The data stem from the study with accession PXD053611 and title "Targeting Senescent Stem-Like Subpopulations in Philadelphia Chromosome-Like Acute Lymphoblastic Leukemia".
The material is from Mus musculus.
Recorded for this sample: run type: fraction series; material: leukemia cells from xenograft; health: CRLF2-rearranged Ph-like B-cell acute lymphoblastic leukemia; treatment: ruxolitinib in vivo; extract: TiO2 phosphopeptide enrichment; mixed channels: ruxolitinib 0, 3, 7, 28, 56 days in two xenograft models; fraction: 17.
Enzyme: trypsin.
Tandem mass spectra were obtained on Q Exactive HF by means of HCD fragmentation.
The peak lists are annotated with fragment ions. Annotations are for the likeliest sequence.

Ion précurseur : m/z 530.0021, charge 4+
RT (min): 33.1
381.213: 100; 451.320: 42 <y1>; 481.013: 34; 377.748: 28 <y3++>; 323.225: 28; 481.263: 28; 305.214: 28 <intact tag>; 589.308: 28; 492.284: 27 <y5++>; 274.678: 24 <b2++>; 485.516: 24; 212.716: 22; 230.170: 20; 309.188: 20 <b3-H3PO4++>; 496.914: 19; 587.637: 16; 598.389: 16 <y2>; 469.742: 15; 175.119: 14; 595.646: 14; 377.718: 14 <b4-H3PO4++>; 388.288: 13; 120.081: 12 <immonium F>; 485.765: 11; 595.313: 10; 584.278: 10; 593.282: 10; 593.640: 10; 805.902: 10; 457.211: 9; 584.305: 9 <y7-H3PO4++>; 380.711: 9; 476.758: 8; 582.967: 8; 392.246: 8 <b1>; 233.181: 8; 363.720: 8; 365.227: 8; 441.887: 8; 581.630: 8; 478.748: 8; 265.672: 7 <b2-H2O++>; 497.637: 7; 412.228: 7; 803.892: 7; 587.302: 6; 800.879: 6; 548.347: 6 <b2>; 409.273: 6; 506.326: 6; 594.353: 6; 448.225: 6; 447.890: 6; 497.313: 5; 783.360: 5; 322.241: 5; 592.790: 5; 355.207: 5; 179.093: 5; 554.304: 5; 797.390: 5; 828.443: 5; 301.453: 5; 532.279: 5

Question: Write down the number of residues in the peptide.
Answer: 11 residues in total.

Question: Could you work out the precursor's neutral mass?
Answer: First m/z − 1.00728, then × 4: 2115.979 Da.

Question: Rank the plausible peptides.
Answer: (tmtpro)-SRS(ph)HS(ph)DNDRFK(tmtpro) [confident, 99%]

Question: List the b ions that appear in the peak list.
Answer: b1 and b2.

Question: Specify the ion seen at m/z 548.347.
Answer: m/z 548.347 corresponds to b2, i.e. the first 2 residues (SR), charge 1+.

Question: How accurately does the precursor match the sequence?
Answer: That is an error of +2.1 ppm, since the calculated m/z is 530.0010.

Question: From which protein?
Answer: Serine/arginine-rich splicing factor 10 (Srsf10, Q9R0U0), residues 156 to 166.